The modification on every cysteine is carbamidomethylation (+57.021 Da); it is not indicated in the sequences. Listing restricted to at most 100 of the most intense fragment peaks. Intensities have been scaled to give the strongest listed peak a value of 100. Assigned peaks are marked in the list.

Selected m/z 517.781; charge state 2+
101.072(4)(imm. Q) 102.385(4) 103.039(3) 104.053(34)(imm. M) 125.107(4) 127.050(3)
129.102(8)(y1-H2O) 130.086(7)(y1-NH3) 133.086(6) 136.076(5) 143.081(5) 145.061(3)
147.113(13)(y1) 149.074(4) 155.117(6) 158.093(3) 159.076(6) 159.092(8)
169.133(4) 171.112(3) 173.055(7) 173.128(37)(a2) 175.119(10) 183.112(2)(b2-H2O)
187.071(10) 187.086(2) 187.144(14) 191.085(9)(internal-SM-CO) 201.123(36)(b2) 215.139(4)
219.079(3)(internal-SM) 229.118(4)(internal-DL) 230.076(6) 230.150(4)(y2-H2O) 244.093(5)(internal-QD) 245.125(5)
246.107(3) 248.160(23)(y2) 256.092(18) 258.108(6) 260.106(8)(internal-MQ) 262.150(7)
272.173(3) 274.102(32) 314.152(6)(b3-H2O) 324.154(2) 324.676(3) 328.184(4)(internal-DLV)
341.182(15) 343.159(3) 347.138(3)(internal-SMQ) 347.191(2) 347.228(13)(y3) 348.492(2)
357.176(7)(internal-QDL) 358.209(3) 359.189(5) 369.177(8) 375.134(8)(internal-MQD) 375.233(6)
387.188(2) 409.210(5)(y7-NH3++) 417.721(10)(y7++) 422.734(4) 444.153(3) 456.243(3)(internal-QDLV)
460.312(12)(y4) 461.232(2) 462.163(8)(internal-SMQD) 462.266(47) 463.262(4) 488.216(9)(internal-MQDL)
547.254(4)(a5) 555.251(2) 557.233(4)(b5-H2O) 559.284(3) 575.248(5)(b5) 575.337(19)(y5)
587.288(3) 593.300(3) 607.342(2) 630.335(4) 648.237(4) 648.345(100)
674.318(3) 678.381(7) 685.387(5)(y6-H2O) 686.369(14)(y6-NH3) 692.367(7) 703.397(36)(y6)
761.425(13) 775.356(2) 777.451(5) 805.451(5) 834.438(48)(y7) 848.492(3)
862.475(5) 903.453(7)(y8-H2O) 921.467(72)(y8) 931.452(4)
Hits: {"LSMQDLVTK": "99%"}
Mods: none
Calculated monoisotopic mass: 1033.5478 Da
Bond coverage: 8 of 8
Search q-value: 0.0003
Protein match: Nitrate reductase (AXG93_3217s1190, A0A176VXJ2)
Residues: 257-265
Likely interfering peptide: GDTLWSISR, charge 2, m/z 517.77; its peaks: 173.055: b2, 175.119: y1, 262.150: y2, 274.102: b3, 375.233: y3, 387.188: b4, 462.266: y4, 648.345: y5, 761.425: y6, 862.475: y7

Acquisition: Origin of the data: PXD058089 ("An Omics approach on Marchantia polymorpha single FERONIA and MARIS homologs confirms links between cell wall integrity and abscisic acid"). The sample derives from Marchantia polymorpha. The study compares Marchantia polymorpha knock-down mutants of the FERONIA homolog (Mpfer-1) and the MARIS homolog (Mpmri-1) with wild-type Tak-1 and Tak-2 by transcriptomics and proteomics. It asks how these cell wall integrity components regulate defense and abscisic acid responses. Sample details: run type: fraction series; material: thallus with rhizoids; pooled conditions: Tak-1, Tak-2, Mpfer-1, Mpmri-1; extract: strong cation exchange fractionation; fraction: SCX fraction 6. Protein digestion was performed with trypsin. Note that the data were acquired on Q Exactive Plus with HCD fragmentation.